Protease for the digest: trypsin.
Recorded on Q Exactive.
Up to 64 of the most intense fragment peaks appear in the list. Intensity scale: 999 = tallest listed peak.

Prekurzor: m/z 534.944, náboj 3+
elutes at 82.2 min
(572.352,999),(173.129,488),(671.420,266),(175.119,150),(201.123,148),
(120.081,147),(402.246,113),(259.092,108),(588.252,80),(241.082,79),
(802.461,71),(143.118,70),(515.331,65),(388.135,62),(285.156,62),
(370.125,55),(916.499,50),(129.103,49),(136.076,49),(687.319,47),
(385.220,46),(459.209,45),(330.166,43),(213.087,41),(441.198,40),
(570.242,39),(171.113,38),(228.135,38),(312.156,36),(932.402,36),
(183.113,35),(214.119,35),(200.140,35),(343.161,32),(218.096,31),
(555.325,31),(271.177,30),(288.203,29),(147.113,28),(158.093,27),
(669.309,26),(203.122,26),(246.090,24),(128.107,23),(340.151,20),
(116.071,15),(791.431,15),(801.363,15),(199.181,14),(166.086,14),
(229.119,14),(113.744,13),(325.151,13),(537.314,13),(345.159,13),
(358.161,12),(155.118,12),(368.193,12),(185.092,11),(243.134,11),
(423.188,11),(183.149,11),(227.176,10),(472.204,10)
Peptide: SLEEEVNMVGINLR (almost certain)
Modified residues: none
Molecular formula: C67H115N19O24S
Bonds covered: 12 of 13
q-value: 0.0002
Residues the ladder does not order: S1-L2
Annotation: 175.119 [y1+], 288.203 [y2+], 402.246 [y3+], 515.331 [y4+], 572.352 [y5+], 671.420 [y6+], 802.461 [y7+], 916.499 [y8+], 201.123 [b2+], 330.166 [b3+], 459.209 [b4+], 588.252 [b5+], 687.319 [b6+], 801.363 [b7+], 932.402 [b8+], 158.093 [y1-NH3+], 271.177 [y2-NH3+], 385.220 [y3-NH3+], 555.325 [y5-NH3+], 183.113 [b2-H2O+], 312.156 [b3-H2O+], 441.198 [b4-H2O+], 570.242 [b5-H2O+], 669.309 [b6-H2O+], 173.129 [a2+], 143.118 [int GI-CO], 171.113 [int GI], 200.140 [int IN-CO], 214.119 [int VN], 218.096 [int NM-CO], 228.135 [int IN], 229.119 [int EV], 241.082 [int EE-H2O], 243.134 [int LE], 246.090 [int NM], 259.092 [int EE], 285.156 [int GIN], 325.151 [int EVN-H2O], 340.151 [int EEV-H2O], 343.161 [int EVN], 345.159 [int VNM], 358.161 [int EEV], 370.125 [int EEE-H2O], 388.135 [int EEE], 472.204 [int EEVN]